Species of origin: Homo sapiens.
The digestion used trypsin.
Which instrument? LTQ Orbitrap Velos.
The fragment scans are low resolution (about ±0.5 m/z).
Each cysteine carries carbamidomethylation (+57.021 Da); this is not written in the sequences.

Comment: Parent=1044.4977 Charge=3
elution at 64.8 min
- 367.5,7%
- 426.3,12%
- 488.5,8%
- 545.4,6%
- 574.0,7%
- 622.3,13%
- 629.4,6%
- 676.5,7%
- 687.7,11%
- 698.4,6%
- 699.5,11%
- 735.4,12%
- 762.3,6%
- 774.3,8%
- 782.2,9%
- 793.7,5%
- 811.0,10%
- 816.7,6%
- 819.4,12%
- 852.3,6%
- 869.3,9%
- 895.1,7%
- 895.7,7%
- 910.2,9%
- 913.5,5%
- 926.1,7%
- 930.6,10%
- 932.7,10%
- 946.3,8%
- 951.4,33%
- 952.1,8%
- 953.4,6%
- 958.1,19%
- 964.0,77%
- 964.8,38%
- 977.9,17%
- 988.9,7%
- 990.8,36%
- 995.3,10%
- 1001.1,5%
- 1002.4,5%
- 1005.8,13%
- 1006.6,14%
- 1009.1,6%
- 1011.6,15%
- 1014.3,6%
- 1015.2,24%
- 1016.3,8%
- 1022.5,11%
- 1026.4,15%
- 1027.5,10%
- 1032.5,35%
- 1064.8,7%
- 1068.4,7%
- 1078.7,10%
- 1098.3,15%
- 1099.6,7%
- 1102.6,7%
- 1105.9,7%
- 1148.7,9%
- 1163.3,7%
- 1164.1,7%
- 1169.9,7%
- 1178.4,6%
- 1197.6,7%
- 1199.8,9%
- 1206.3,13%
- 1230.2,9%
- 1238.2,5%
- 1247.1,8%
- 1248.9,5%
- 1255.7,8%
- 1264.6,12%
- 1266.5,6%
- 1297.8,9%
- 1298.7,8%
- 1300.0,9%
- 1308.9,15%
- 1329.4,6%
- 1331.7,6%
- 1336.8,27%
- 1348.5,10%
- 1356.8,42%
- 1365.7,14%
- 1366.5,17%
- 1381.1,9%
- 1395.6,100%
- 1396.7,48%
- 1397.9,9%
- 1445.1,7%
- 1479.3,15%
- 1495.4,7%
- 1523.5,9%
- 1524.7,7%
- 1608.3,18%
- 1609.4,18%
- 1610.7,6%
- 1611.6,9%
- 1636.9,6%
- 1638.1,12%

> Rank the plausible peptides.
LECGGSAMEDKGLFIKPTVFSEVTDNMR
Est. probability: 0.90
Competing matches: none

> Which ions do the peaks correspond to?
y6 735.4
y8 +SE 951.4
y9 +F 1098.3
y10 +V 1197.6
y12 +PT 1395.6
y12^2 698.4
y13 +K 1523.5
y13^2 762.3
y14 +I 1636.9
y14^2 819.4
y17^2 +GLF 977.9
y22^2 1264.6
y24^2 +GS 1336.8
y26^2 +CG 1445.1
y26^3 964.0
b11 1178.4
b13 +GL 1348.5
b14 +F 1495.4
b16^2 +IK 869.3
b25^2 1356.8
b27^2 +NM 1479.3
y18-H2O^2 1032.5
y12 isotope 1396.7

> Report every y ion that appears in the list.
y6, y8, y9, y10, y12, y13, y14, y17, y22, y24 and y26.

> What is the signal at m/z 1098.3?
The signal at m/z 1098.3 corresponds to y9, namely the last 9 residues (FSEVTDNMR), charge 1+.